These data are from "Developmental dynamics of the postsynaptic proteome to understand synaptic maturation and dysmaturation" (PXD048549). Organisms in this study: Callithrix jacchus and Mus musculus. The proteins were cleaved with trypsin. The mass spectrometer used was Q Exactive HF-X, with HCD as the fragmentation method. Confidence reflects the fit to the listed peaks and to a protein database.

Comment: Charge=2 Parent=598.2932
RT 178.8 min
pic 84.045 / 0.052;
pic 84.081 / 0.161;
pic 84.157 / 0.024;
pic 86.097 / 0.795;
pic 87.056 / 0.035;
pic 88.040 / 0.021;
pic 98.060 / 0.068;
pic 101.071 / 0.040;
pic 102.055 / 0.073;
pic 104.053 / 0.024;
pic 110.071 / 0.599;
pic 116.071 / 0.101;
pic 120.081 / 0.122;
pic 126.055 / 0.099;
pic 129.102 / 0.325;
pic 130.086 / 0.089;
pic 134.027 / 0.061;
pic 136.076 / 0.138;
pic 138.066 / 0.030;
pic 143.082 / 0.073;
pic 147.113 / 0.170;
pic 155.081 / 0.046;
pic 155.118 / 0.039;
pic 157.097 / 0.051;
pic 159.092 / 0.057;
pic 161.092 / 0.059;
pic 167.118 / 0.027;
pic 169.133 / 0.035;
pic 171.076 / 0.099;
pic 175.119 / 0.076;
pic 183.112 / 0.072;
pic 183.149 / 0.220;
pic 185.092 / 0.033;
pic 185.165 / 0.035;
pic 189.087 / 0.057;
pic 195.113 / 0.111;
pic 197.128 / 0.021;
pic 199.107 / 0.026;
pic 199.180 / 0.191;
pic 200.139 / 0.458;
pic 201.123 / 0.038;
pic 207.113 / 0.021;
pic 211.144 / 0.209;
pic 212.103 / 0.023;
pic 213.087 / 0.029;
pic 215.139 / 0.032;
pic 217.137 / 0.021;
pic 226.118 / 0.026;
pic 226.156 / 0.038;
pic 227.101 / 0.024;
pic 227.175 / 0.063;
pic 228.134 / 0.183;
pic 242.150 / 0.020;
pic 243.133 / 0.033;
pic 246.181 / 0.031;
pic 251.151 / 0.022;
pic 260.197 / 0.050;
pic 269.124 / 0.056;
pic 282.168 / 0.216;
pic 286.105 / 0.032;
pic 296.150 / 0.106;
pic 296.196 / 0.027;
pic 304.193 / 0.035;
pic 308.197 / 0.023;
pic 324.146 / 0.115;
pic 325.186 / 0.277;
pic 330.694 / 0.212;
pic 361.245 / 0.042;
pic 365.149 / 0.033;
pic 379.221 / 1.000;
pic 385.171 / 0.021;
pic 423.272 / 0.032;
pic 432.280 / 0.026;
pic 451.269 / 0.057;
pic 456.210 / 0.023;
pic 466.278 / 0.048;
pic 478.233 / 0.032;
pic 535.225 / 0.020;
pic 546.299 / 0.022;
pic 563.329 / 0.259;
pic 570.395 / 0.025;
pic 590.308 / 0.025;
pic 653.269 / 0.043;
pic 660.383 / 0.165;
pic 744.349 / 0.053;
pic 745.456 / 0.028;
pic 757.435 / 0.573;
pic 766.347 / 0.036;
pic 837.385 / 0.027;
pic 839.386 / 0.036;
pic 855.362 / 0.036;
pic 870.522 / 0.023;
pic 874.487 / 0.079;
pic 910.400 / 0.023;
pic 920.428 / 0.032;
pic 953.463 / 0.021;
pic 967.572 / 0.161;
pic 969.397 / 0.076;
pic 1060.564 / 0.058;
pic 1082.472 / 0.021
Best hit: ILNSC[+58.0055]TDLMK
ID confidence: 90%
Molecular formula: C49H86N12O18S2
Precursor mass error: +7.9 ppm
Matched intensity: 20%
Bond coverage: 4 of 9
Stretches of unproven order: S4-M9
Matched peaks:
86.097	imm(L/I)
129.102	y1-H2O+
199.180	a2+
147.113	y1+
84.081	imm(K-NH3)
130.086	y1-NH3+
969.397	y8+
227.175	b2+
855.362	y7+
87.056	imm(N)
104.053	imm(M)
1082.472	y9+
88.040	imm(D)
Probable second peptide in the scan: NLPLPPPPPPR, 2+, precursor 597.85. Ions: y1+ 175.119, b2+ 228.134, b3+ 325.186, y4+ 466.278, y5+ 563.329, y6+ 660.383, y7+ 757.435, y8+ 870.522, y9+ 967.572